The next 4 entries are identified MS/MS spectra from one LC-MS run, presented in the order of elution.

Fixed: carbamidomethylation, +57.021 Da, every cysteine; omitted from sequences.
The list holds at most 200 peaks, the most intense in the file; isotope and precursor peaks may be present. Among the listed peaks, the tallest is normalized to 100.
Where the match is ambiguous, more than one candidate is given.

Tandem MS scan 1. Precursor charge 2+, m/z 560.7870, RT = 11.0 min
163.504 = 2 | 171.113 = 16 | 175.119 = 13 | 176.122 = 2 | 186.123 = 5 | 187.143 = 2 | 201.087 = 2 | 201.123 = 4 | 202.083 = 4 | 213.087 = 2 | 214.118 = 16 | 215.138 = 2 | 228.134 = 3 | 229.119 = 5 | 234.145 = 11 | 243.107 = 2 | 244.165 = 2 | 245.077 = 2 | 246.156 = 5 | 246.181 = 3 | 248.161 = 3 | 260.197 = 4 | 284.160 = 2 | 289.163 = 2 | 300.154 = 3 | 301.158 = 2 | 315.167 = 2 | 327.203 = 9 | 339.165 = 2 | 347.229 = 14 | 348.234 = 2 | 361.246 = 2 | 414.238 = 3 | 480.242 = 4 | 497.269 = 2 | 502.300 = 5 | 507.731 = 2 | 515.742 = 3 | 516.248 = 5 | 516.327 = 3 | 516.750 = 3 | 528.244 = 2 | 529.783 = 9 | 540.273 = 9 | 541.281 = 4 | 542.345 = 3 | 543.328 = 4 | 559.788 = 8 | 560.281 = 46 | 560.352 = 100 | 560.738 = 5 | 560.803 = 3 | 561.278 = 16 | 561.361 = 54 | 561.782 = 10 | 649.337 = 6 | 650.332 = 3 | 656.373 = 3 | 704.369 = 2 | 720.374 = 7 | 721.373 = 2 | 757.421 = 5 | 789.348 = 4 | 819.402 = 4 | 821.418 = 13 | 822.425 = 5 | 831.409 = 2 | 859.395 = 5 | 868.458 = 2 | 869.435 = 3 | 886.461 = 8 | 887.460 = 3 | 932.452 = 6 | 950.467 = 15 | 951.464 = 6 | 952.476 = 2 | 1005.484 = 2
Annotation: 171.113 b2, 246.181 y2, 300.154 b3, 502.300 y4, 649.337 y5, 656.373 y6-CH4SO, 720.374 y6, 721.373 y6+i, 757.421 y7-CH4SO, 821.418 y7, 822.425 y7+i, 886.461 y8-CH4SO, 887.460 y8-CH4SO+i, 932.452 y8-H2O, 950.467 y8, 951.464 y8+i, 952.476 y8+2i
Sequence: AVETAM(+15.99)QQVK
Confidence: firm
PTMs: oxidation on M6
Calculated mass: 1119.5594 Da
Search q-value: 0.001
Neutral mass: 1119.559 Da

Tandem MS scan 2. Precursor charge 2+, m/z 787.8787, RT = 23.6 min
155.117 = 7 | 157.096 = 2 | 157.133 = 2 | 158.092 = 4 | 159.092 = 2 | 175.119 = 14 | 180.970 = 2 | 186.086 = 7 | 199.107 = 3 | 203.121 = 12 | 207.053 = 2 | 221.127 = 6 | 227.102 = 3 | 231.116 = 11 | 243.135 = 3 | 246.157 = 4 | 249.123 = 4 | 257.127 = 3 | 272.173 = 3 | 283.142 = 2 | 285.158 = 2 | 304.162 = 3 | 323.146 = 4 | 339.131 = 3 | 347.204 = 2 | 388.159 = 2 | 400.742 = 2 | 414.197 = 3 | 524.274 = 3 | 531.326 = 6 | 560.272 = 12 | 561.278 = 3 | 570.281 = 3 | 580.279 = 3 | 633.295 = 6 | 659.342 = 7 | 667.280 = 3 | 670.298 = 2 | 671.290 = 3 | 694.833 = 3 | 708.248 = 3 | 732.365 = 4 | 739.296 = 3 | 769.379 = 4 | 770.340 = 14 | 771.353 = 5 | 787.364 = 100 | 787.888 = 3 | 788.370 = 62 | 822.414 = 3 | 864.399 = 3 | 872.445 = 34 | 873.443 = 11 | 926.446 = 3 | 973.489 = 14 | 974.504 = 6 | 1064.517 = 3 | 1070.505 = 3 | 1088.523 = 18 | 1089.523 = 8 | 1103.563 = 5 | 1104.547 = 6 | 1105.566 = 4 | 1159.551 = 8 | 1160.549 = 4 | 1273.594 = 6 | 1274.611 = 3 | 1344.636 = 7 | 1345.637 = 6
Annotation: 158.092 y1-NH3, 175.119 y1, 186.086 internal AN, 199.107 internal TP, 203.121 a2, 227.102 internal PE, 231.116 b2, 246.157 y2, 347.204 y3, 531.326 y5, 580.279 y11^2, 872.445 y8, 873.443 y8+i, 973.489 y9, 1070.505 y10-H2O, 1088.523 y10, 1089.523 y10+i, 1159.551 y11, 1160.549 y11+i, 1273.594 y12, 1344.636 y13, 1345.637 y13+i
Sequence: VMANADTPEDALTAR
Confidence: firm
PTMs: none
Calculated mass: 1573.7406 Da
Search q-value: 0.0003
Neutral mass: 1573.743 Da

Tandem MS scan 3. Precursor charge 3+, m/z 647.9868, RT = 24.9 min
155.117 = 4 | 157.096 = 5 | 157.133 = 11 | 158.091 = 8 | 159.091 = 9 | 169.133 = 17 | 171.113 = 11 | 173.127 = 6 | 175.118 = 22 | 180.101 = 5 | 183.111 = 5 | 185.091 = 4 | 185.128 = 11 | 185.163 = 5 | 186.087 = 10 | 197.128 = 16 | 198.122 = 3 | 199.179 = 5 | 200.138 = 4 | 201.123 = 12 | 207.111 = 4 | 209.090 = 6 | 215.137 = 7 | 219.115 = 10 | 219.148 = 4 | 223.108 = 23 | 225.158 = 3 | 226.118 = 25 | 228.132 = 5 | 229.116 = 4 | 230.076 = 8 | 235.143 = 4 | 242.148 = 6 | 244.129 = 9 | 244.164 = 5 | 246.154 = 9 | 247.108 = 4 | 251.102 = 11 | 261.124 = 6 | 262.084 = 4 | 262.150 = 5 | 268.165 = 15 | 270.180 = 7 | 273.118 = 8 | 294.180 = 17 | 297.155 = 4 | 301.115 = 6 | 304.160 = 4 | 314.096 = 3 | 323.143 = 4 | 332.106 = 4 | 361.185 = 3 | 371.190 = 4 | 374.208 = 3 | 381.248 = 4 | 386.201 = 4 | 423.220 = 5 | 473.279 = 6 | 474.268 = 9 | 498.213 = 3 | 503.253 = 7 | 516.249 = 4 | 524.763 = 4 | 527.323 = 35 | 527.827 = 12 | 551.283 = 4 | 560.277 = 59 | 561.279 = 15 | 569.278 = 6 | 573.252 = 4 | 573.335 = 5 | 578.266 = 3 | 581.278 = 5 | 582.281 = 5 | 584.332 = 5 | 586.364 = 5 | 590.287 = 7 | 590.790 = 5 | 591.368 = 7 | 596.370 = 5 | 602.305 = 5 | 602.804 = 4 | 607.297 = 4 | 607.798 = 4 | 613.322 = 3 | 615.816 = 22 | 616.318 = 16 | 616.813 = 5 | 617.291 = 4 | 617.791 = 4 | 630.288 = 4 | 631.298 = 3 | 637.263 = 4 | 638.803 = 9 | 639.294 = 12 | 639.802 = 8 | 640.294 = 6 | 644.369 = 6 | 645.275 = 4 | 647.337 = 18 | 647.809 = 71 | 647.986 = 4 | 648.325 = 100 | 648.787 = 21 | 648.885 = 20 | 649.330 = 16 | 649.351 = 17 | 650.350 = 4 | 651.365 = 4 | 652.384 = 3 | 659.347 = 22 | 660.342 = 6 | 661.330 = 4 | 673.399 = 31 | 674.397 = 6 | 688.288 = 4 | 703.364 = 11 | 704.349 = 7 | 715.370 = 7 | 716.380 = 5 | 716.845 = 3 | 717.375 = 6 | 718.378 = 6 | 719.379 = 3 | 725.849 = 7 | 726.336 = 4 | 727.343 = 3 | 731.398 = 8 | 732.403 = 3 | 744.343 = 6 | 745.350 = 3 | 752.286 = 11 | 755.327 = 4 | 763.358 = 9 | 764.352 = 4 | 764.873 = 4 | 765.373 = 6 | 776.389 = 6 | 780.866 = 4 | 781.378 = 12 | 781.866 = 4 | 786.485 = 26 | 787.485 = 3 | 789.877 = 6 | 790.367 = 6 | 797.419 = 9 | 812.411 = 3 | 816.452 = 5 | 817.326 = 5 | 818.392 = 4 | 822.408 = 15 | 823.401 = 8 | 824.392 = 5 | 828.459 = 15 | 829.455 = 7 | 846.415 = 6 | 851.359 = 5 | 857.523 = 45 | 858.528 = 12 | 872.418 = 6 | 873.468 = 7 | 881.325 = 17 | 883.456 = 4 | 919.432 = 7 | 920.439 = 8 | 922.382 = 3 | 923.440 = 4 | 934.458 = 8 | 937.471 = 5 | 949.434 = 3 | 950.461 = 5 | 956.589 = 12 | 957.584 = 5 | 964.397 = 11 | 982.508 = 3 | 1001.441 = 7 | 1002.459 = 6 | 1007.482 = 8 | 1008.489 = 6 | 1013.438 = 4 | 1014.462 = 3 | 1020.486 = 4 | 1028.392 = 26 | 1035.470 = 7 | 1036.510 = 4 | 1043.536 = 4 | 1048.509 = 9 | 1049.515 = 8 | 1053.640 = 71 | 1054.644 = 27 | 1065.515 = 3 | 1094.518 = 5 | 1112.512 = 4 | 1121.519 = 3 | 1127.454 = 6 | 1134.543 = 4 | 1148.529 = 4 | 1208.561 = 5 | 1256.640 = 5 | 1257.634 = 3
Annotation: 223.108 a2, 251.102 b2, 661.330 y12^2, 716.845 y13-H2O^2, 725.849 y13^2, 763.358 y6, 780.866 y14-H2O^2, 781.378 y14-NH3^2, 789.877 y14^2, 846.415 y15^2, 919.432 y8, 920.439 y8+i, 1002.459 y9-H2O, 1020.486 y9, 1121.519 y10, 1208.561 y11
Sequence: SYIQELSTTGVSDEERK
Confidence: good
PTMs: none
Calculated mass: 1940.9327 Da
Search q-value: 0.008
Neutral mass: 1940.939 Da

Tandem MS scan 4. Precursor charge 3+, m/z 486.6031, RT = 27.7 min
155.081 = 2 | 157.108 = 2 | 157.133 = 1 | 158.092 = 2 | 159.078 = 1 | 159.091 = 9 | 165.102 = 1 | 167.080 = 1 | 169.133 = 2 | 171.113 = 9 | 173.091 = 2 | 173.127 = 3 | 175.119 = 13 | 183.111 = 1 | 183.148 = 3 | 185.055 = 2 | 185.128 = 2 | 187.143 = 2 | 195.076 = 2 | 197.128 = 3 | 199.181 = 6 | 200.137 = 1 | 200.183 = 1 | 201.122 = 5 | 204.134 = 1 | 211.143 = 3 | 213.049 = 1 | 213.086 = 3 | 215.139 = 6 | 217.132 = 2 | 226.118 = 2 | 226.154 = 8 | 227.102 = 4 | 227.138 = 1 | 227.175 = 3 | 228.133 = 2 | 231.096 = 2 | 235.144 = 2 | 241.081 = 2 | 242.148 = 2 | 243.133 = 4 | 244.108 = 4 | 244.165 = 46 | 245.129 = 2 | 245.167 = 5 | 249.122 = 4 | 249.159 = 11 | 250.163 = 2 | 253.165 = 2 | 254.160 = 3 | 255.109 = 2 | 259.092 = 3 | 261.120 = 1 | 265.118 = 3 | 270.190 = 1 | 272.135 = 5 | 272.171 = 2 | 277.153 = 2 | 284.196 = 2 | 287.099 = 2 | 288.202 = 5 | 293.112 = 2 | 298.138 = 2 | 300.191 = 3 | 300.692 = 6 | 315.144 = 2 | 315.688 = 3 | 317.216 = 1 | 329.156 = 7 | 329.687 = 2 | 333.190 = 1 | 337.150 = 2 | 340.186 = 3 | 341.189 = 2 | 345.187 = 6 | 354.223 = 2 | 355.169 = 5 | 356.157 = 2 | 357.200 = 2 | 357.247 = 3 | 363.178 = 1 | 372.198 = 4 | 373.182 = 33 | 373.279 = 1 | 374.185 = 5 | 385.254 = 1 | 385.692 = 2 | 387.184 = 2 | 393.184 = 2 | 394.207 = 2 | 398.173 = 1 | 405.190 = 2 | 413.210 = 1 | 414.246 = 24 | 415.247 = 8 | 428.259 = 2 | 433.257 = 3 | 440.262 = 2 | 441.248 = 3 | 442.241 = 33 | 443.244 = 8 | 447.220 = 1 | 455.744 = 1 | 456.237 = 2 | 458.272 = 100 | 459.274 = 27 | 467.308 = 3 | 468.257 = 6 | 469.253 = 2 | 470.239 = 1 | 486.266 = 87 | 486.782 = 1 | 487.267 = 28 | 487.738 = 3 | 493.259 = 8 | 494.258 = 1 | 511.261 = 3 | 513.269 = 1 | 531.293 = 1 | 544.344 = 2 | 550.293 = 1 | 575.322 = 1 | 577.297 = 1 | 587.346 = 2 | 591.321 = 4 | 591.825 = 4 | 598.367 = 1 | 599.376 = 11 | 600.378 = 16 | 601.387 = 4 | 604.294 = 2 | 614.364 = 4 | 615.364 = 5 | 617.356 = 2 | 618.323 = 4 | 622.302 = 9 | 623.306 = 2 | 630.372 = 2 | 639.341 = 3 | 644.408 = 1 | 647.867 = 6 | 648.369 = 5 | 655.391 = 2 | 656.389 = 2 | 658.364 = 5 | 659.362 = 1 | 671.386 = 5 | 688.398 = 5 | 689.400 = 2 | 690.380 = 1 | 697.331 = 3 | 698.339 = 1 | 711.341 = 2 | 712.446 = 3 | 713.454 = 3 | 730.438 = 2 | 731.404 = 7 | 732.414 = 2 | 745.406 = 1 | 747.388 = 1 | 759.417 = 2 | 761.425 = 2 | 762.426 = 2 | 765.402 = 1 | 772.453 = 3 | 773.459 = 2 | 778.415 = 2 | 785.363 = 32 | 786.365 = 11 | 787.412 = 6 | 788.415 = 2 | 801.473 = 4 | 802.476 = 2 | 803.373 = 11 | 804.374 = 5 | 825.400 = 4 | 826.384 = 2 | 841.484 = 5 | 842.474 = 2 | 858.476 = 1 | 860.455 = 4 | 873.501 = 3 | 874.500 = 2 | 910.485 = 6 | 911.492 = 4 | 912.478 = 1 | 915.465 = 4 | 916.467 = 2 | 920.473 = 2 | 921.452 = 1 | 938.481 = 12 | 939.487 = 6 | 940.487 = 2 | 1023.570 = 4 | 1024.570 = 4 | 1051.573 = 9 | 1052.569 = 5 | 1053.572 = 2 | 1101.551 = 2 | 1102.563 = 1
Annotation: 159.091 immonium W, 217.132 b3^2, 226.154 y2-H2O, 227.138 y2-NH3, 244.165 y2, 245.167 y2+i, 249.159 a2, 250.163 a2+i, 272.171 y4^2, 277.153 b2, 329.687 b5^2, 357.247 y3, 385.692 b6-NH3^2, 394.207 b6^2, 433.257 b3, 455.744 y8-H2O^2, 456.237 y8-NH3^2, 513.269 y9^2, 591.321 y10^2, 591.825 y10^2+i, 630.372 a5, 639.341 y11-NH3^2, 647.867 y11^2, 648.369 y11^2+i, 658.364 b5, 659.362 b5+i, 671.386 y6, 759.417 a6, 787.412 b6, 788.415 b6+i, 910.485 y8-H2O, 911.492 y8-H2O+i, 915.465 b8, 916.467 b8+i, 1101.551 b9, 1102.563 b9+i
Sequence: YLRPQEAGWIPK
Confidence: firm
PTMs: none
Calculated mass: 1456.7827 Da
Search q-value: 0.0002
Neutral mass: 1456.787 Da

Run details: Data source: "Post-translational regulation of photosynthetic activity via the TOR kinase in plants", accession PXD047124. Sample: Nicotiana benthamiana. Recorded for this sample: material: leaf; treatment: biotin labelling; time: 2 h; extract: streptavidin enrichment of biotinylated proteins. Digestion: trypsin. Recorded with HCD fragmentation (instrument: Q Exactive).